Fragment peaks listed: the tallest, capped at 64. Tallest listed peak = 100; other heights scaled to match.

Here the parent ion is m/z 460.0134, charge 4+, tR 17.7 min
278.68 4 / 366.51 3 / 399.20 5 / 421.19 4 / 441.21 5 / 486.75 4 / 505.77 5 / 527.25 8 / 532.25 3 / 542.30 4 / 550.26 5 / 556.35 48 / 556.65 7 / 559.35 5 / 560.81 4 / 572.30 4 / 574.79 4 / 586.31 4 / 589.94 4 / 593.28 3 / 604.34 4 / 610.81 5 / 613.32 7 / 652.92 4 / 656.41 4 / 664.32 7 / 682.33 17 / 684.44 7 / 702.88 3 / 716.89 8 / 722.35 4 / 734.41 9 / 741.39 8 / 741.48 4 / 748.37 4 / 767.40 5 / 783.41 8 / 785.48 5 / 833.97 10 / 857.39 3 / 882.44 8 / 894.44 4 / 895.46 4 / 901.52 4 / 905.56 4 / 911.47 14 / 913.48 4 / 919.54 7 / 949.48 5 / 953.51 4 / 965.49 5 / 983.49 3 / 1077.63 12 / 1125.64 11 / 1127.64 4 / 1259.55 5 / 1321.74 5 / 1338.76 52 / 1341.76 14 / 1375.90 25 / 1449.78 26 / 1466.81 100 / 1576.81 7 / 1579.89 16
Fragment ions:
| m/z | ion |
|---|---|
| 278.68 | y5++ |
| 556.35 | y5 |
| 684.44 | y6 |
| 785.48 | y7 |
| 833.97 | y15++ |
| 1125.64 | y10 |
| 1321.74 | y12-NH3 |
| 1338.76 | y12 |
| 1449.78 | y13-NH3 |
| 1466.81 | y13 |
| 1579.89 | y14 |
Best match: VASIQGRPQDTKPGVKR (0.99)
Precursor error: -4.6 ppm; Intensity explained: 47%; Cleavages seen: 8 of 16; Protein: RNA-binding protein 33 (RBM33, Q96EV2); Taxon: Homo sapiens

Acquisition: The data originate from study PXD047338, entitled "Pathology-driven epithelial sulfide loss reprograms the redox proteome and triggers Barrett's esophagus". The sample was obtained from Homo sapiens. Recorded for this sample: material: esophageal biopsy. enzyme=trypsin. The instrument in this experiment was timsTOF Pro 2.